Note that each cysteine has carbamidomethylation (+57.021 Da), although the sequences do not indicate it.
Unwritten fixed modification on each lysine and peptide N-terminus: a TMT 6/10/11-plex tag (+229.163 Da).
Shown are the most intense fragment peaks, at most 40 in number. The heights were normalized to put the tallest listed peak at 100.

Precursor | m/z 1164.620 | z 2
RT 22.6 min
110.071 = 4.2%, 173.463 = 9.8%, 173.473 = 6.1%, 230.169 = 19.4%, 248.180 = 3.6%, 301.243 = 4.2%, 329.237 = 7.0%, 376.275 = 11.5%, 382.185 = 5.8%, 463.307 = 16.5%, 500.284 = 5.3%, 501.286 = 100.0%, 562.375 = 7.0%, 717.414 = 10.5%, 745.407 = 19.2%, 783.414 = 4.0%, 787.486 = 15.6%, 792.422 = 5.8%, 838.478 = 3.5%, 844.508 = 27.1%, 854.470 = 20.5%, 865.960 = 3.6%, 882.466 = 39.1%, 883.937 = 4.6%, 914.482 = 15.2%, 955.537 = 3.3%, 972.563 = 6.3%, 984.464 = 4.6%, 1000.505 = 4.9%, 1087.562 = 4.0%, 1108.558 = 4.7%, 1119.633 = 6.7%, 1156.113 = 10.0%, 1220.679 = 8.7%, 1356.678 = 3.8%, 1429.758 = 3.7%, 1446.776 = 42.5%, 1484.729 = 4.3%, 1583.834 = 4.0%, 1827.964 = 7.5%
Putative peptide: VGDPFHPETFQGPQVSK (99%)
Modified residues: only the fixed ones
Intensity explained: 92%
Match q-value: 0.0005
Protein's organism: Chaetomium thermophilum
Residues the ladder does not order: G2-D3, P7-E8, P13-Q14
Fragment ions: 110.07 Imm-H | 230.17 cleaved tag | 301.24 a1 | 329.24 b1 | 376.28 y1 | 382.19 internal PFH | 463.31 y2 | 501.29 b3 | 562.38 y3 | 717.41 a5 | 745.41 b5 | 783.41 y12-H2O++ | 787.49 y5 | 792.42 y12++ | 844.51 y6 | 854.47 a6 | 865.96 y13++ | 882.47 b6 | 883.94 b14++ | 914.48 y14++ | 955.54 y7-NH3 | 972.56 y7 | 1000.51 y16++ | 1108.56 b8 | 1119.63 y8 | 1156.11 precursor-NH3++ | 1220.68 y9 | 1356.68 b10 | 1429.76 y11-NH3 | 1446.78 y11 | 1484.73 b11 | 1583.83 y12 | 1827.96 y14

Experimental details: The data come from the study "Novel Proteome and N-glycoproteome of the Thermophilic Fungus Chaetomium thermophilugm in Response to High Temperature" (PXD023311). The sample was taken from Thermochaetoides thermophila. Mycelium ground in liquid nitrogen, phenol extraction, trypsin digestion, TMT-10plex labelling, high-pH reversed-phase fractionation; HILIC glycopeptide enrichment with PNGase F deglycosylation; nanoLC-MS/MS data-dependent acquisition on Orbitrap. Sample conditions: strain: CGMCC 3.17990; material: mycelium; medium: CCM medium; time: 3 days growth; temperature: 30, 50 and 55 °C mixed in one TMT set; fraction: 5. Enzyme: trypsin. Spectra from Q Exactive Plus, fragmentation method HCD.